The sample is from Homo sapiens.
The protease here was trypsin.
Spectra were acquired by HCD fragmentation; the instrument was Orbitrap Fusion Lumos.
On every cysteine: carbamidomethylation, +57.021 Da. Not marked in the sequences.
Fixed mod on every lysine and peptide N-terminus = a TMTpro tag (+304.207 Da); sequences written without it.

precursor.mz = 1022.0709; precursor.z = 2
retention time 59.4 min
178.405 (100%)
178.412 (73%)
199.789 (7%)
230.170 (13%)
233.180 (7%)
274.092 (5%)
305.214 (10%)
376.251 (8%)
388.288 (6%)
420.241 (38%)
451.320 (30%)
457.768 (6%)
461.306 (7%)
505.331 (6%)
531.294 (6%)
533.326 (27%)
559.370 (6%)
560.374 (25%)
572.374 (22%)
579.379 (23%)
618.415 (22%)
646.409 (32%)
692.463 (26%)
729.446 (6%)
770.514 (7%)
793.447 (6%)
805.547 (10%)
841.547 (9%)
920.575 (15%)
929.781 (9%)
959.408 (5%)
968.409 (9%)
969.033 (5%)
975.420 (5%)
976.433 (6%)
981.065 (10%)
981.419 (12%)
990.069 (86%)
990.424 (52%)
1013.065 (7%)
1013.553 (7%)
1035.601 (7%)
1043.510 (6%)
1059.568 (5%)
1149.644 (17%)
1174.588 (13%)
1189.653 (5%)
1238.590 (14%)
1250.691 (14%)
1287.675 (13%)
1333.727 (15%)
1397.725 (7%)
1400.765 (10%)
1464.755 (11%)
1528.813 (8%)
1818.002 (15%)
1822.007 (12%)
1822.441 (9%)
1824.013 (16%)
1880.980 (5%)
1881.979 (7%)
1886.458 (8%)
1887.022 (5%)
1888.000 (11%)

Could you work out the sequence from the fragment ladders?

Neutral precursor mass: 2042.127 Da, from m/z 1022.0709 at charge 2+.

y series, read from the C-terminus, starting from water plus a proton (19.018):
y1 451.320: +432.302 = K(+304.21)
y2 579.379: +128.059 = Q
y3 692.463: +113.084 = L/I
y4 805.547: +113.084 = L/I
y5 920.575: +115.028 = D
y6 1035.601: +115.026 = D
y7 1149.644: +114.043 = N
y8 1250.691: +101.047 = T
y9 1397.725: +147.034 = M(+15.99)
Delta mass, final y ion to intact peptide (MH+): 645.41 = residues not identified by this step

The b series goes from the N-terminus, and its starting value is a proton (1.007):
b1 420.241: +419.234 = D with the terminal +304.21
b2 533.326: +113.085 = L/I
b3 646.409: +113.083 = L/I
b4 793.447: +147.038 = M(+15.99)
b ion 1238.590: +445.143 = residues not identified by this step
b ion 1464.755: +226.165 = possibly L/I + L/I
Step from the final b ion to the whole peptide (MH+ - H2O): 560.37 = perhaps K(+304.21) + Q (order unknown)

The peptide DLIM[Oxidation]TNDDILQK is the match, with a theoretical mass of 2042.121 Da. The ladders do not distinguish L from I.

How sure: near certain, 99%
Ion assignments:
ion	m/z
prec-CH4SO++	990.07
b1	420.24
b3	646.41
y1	451.32
b2	533.33
y3	692.46
y2	579.38
a3	618.42
y7	1149.64
y9-CH4SO	1333.73
y5	920.58
b8	1238.59
y8	1250.69
b9-CH4SO	1287.68
b8-CH4SO	1174.59
b10	1464.76
y4	805.55
b10-CH4SO	1400.77
whole tag	305.21
b11-CH4SO	1528.81
y6	1035.60
y9	1397.73
prec-NH3++	1013.55
prec-H2O++	1013.07
b4-CH4SO	729.45
a2	505.33
b4	793.45
b7-CH4SO	1059.57